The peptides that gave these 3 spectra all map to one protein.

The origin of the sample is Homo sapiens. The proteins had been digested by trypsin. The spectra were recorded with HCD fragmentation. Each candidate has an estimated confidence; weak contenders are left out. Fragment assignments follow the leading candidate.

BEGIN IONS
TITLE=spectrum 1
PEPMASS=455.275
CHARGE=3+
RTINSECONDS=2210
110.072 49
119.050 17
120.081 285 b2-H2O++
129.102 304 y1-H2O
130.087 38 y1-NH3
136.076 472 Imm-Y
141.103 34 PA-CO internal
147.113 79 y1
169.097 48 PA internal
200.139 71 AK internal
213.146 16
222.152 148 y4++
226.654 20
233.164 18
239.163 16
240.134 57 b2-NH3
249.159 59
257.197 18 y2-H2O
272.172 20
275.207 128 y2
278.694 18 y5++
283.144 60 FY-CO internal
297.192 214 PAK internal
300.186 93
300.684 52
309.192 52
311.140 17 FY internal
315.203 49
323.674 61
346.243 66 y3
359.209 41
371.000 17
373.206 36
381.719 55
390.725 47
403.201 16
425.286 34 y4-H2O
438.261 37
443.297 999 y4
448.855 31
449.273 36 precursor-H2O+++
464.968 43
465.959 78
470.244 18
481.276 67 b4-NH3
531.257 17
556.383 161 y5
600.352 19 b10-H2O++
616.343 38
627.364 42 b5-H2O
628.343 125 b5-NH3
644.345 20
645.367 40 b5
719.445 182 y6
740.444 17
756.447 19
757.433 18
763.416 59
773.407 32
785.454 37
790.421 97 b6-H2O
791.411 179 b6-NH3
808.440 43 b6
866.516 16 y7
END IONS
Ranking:
1. QKQLFYLPAKK, probability 99%

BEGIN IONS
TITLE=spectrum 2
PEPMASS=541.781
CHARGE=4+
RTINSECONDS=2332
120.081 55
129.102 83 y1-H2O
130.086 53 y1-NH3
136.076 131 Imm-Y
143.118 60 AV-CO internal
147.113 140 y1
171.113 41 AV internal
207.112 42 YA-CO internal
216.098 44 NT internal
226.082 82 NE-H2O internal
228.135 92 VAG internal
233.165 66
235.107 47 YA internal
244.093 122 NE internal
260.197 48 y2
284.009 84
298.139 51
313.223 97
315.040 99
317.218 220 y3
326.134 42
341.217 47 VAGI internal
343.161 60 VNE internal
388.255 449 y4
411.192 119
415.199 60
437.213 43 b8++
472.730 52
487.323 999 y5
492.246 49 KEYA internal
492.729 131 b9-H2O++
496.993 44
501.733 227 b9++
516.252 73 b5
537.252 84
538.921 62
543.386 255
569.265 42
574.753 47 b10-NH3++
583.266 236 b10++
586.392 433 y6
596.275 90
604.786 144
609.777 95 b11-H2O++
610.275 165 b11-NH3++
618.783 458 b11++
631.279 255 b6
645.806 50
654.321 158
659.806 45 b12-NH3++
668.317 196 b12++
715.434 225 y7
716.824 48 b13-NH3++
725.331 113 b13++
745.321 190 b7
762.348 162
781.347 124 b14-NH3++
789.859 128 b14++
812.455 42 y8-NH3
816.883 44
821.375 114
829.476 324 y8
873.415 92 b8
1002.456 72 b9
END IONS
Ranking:
1. SRGNTDNKEYAVNEVVAGIK, probability 99%

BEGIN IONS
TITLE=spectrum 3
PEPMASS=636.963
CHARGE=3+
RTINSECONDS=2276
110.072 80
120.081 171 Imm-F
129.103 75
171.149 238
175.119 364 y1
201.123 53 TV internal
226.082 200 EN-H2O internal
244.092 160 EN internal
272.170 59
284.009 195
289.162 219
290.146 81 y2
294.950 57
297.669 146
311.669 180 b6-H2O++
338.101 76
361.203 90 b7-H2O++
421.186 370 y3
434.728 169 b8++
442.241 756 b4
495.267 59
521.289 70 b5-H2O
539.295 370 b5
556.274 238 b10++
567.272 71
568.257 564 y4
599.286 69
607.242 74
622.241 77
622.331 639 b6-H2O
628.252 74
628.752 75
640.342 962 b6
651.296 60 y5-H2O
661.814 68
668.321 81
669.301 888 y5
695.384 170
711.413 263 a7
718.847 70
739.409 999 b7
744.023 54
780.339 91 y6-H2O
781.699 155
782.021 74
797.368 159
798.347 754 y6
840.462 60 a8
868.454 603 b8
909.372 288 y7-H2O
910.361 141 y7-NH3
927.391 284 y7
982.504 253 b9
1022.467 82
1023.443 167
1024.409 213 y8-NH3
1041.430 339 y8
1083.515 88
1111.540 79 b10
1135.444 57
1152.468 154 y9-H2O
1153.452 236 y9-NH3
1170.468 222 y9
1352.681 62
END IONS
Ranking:
1. ARVDPTVENEETFMN[+0.9840]R, probability 99%

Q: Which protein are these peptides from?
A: Mortality factor 4-like protein 1 (MORF4L1, Q9UBU8).

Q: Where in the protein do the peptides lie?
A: ARVDPTVENEETFMNR (177-192), QKQLFYLPAKK (217-227), SRGNTDNKEYAVNEVVAGIK (242-261).

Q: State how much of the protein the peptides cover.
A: Together they cover 47 out of 362 residues (13%).